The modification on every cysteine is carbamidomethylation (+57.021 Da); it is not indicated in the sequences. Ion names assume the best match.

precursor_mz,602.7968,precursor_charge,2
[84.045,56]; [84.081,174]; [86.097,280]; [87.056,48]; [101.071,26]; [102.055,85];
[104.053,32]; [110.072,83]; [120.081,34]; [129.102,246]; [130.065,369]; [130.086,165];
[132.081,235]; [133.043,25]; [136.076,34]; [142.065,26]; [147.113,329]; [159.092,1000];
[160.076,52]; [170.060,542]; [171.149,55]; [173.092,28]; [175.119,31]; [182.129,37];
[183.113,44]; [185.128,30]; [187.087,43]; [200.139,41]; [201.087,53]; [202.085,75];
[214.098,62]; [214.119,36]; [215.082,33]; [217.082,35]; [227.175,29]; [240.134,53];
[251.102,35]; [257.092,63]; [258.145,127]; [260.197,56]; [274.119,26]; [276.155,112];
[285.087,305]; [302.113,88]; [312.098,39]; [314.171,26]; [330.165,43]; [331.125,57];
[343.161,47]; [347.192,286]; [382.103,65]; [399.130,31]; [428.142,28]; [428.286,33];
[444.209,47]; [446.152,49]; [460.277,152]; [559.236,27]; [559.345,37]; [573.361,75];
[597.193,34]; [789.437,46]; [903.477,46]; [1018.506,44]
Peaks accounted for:
imm(E-H2O) 84.045
imm(K-NH3) 84.081
imm(L/I) 86.097
imm(N) 87.056
imm(E) 102.055
y1-H2O 129.102
y1-NH3 130.086
y1 147.113
imm(W) 159.092
AE-CO internal 173.092
IA internal 185.128
AE internal 201.087
SE internal 217.082
II internal 227.175
y2-H2O 258.145
a2 274.119
y2 276.155
b2 302.113
IAE internal 314.171
y3-NH3 330.165
NSE internal 331.125
y3 347.192
b3-NH3 399.130
NSEI internal 444.209
DNSE internal 446.152
y4 460.277
y5 573.361
y7 789.437
y8 903.477
y9 1018.506
Proposed sequence: WDNSEIIAEK
Estimated probability: 0.99
Formula: C53H81N13O19
Intensity explained: 58%
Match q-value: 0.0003
Observed mass: 1203.579 Da
Residues whose order the peaks leave open: S4-E5

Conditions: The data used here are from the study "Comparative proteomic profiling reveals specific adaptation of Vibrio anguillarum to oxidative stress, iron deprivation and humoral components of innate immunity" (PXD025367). Sample from Vibrio anguillarum. The study examines how the fish pathogen Vibrio anguillarum adapts its proteome to conditions mimicking vibriosis: growth phase, oxidative stress, iron limitation and exposure to salmon serum (complement). Cell pellets and secretomes were profiled by label-free proteomics. The enzyme used for digestion was trypsin. MS instrument: Q Exactive | fragmentation: HCD.